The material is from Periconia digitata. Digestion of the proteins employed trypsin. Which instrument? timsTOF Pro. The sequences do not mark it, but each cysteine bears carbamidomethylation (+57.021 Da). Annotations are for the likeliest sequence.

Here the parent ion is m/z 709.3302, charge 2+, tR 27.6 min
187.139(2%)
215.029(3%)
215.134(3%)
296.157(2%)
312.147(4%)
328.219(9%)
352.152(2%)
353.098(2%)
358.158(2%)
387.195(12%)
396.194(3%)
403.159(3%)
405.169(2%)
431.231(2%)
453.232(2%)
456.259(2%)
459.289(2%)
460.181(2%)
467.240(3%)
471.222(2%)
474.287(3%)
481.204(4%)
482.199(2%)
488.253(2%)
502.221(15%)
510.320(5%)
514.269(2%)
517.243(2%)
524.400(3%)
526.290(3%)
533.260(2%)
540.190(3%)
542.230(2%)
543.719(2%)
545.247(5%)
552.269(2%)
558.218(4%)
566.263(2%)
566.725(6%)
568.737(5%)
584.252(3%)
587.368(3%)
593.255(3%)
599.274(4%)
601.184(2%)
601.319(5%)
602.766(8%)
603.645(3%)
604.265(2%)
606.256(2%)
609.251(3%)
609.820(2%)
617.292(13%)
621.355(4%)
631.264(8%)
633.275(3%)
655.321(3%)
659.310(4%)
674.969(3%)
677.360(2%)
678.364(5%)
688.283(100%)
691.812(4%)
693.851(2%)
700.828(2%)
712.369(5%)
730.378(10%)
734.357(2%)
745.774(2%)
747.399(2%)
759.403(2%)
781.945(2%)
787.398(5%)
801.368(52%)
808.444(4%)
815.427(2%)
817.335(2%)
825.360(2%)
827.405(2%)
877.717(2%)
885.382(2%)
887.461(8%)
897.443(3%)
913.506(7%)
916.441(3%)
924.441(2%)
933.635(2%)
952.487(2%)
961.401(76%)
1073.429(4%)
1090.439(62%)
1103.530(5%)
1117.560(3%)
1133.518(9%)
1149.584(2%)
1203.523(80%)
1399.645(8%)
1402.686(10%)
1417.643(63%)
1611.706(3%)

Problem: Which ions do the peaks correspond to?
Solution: 215.13 b2 | 328.22 b3 | 387.20 y3 | 403.16 internal LEC | 460.18 internal ECIG | 481.20 y8²⁺ | 502.22 y4 | 593.26 y10-H2O²⁺ | 599.27 b5-H2O | 617.29 b5 | 631.26 y5 | 688.28 y6 | 700.83 precursor-NH3²⁺ | 712.37 b6-H2O | 730.38 b6 | 759.40 a7 | 787.40 b7 | 801.37 y7 | 916.44 b8 | 961.40 y8 | 1073.43 y9-NH3 | 1090.44 y9 | 1203.52 y10

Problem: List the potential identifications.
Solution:
1) TILECIGEDPDR, 99%

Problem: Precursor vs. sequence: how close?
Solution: Expected m/z 709.3350; deviation -6.8 ppm.

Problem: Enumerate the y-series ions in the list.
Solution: y3, y4, y5, y6, y7, y8, y9 and y10.